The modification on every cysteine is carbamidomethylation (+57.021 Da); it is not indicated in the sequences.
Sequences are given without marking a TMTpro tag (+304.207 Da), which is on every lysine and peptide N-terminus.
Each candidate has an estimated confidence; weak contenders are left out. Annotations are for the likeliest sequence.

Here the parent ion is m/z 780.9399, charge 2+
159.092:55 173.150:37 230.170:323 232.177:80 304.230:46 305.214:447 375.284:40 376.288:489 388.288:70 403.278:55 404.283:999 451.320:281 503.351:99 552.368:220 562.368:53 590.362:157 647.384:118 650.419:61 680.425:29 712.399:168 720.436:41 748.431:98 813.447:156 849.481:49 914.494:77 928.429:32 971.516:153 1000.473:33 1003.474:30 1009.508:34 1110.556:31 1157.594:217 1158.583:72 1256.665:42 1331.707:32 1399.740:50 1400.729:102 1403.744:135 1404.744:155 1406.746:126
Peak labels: y1 +K = 451.320, y2 +T = 552.368, y3 +C = 712.399, y4 +T = 813.447, y5 +T = 914.494, y6 +G = 971.516, y7 +W = 1157.594, b1 +V = 404.283, b2 +W = 590.362, b3 +G = 647.384, b4 +T = 748.431, b5 +T = 849.481, b6 +C = 1009.508, b7 +T = 1110.556, a1 = 376.288, a2 = 562.368, a4 = 720.436, immonium W = 159.092, tag ion = 305.214
Candidates, best first:
#1 VWGTTCTK (almost certain)
Modifications: only the fixed ones
Elemental formula: C57[13C]14H115N13[15N]4O19S
Error: +1.6 ppm
Matched intensity: 70%
Bonds covered: 7 of 7
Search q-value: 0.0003
Protein: Bifunctional 3'-phosphoadenosine 5'-phosphosulfate synthase 2 (PAPSS2, O95340)
Species: Homo sapiens
Precursor neutral mass: 1559.865 Da
Order not shown by the fragments: none

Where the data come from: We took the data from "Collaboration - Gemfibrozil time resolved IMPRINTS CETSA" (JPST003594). The origin of the sample is Homo sapiens. Sample conditions: strain: PC3; fraction: 18. enzyme=trypsin. Acquisition: HCD on Q Exactive.